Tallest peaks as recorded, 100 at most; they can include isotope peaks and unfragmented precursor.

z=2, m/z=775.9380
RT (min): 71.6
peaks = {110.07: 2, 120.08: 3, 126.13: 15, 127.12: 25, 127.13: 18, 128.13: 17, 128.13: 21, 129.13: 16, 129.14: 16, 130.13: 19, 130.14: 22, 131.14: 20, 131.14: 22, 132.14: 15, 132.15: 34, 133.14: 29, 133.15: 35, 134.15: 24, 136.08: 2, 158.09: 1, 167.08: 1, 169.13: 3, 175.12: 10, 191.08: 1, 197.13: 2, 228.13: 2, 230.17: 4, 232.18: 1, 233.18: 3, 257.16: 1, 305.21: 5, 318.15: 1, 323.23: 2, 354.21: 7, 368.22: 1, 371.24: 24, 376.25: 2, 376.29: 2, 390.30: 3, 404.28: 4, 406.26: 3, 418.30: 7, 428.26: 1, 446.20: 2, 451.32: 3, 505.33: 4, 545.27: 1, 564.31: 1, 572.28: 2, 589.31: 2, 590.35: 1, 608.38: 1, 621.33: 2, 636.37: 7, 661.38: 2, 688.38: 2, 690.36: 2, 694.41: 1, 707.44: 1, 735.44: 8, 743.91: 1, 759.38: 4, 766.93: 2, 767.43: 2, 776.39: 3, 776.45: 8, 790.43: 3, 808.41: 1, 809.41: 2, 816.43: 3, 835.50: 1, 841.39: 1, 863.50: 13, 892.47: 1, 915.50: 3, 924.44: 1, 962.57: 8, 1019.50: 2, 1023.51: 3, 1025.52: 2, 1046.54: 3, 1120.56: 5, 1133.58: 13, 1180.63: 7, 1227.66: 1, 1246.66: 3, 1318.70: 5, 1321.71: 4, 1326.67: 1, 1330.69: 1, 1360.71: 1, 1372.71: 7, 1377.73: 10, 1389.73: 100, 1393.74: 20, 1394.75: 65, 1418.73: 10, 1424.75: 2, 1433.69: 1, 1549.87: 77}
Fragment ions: 175.12 is y1+ +R, 371.24 is y3+ +PV, 589.31 is y4+ +W(diox), 688.38 is y5+ +V, 816.43 is y6+ +Q, 915.50 is y7+ +V, 1046.54 is y8+ +M, 1133.58 is y9+ +S, 418.30 is b1+ +(tmtpro)-L, 505.33 is b2+ +S, 636.37 is b3+ +M, 735.44 is b4+ +V, 863.50 is b5+ +Q, 962.57 is b6+ +V, 1180.63 is b7+ +W(diox), 158.09 is y1-NH3+, 257.16 is y2-NH3+, 354.21 is y3-NH3+, 572.28 is y4-NH3+, 390.30 is a1+, 608.38 is a3+, 707.44 is a4+, 835.50 is a5+, 766.93 is p-H2O++, 318.15 is internal SMV, 446.20 is internal QVW(diox), 545.27 is internal VQVW(diox), 305.21 is cleaved tag, 126.13 is reporter ion, 127.12 is reporter ion, 127.13 is reporter ion, 128.13 is reporter ion, 128.13 is reporter ion, 129.13 is reporter ion, 129.14 is reporter ion, 130.13 is reporter ion, 130.14 is reporter ion, 131.14 is reporter ion, 131.14 is reporter ion, 132.14 is reporter ion, 132.15 is reporter ion, 133.14 is reporter ion, 133.15 is reporter ion, 134.15 is reporter ion
Best match: (tmtpro)-LSMVQVW(diox)PVR
Confidence in the match: strong
PTMs: a TMTpro tag on the N-terminus and dioxidation on W7; Elemental formula: C64[13C]7H116N16[15N]2O18S; Precursor error: +0.2 ppm; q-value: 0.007; Source protein: V-type proton ATPase catalytic subunit A (Atp6v1a, A0A1W2Q641); Location: 249-258; Residues the ladder does not order: P8-V9

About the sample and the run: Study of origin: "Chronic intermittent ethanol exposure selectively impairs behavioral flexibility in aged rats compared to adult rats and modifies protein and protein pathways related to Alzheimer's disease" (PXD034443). The sample was prepared from Rattus norvegicus. Recorded for this sample: material: hippocampus; time: young adult (8 weeks old at start); tmt mix: ethanol gavage and water gavage rats; fraction: 17. For digestion, trypsin was used. Measurements were performed with Q Exactive HF as the instrument.